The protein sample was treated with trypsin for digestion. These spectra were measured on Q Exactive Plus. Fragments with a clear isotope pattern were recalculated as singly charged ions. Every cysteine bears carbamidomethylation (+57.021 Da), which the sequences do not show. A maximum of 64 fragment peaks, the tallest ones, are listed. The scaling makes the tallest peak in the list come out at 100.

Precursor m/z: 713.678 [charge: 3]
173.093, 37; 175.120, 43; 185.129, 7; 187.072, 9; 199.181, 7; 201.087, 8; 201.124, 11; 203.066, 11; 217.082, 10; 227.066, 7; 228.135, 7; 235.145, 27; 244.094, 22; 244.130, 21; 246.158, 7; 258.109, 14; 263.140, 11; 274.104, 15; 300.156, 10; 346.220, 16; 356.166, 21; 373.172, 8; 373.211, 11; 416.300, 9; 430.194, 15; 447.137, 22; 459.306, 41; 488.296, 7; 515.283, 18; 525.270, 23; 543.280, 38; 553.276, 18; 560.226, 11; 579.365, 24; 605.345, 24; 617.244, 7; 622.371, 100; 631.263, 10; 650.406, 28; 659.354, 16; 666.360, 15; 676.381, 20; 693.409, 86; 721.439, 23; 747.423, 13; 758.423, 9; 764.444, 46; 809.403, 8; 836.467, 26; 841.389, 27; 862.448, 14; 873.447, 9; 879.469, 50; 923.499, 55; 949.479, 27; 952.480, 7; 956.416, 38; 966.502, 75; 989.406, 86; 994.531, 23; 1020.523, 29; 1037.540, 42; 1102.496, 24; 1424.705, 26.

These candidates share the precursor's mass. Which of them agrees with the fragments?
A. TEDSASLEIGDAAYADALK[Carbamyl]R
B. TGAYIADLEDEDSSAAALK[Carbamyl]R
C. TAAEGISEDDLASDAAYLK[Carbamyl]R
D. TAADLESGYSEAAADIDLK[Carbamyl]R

TAAEGISEDDLASDAAYLK[Carbamyl]R, listed as C. Match counts for b and y ions: 4 for A, 3 for B, 16 for C and 5 for D.

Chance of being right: 90%
Assigned peaks: 622.371 is y4+ | 989.406 is b10+ | 693.409 is y5+ | 966.502 is y8+ | 879.469 is y7+ | 764.444 is y6+ | 175.120 is y1+ | 1037.540 is y9+ | 459.306 is y3+ | 543.280 is b6+ | 173.093 is b2+ | 1020.523 is y9-NH3+ | 949.479 is y8-NH3+ | 1102.496 is b11+ | 605.345 is y4-NH3+ | 525.270 is b6-H2O+ | 447.137 is int. SEDD | 244.130 is b3+ | 676.381 is y5-NH3+ | 515.283 is a6+ | 346.220 is y2+ | 274.104 is int. ASD | 430.194 is b5+ | 258.109 is int. AEG | 862.448 is y7-NH3+ | 747.423 is y6-NH3+ | 201.124 is int. IS | 203.066 is int. SD | 300.156 is int. EGI | 217.082 is int. SE | 187.072 is int. EG | 373.172 is b4+ | 201.087 is int. AE | 185.129 is int. LA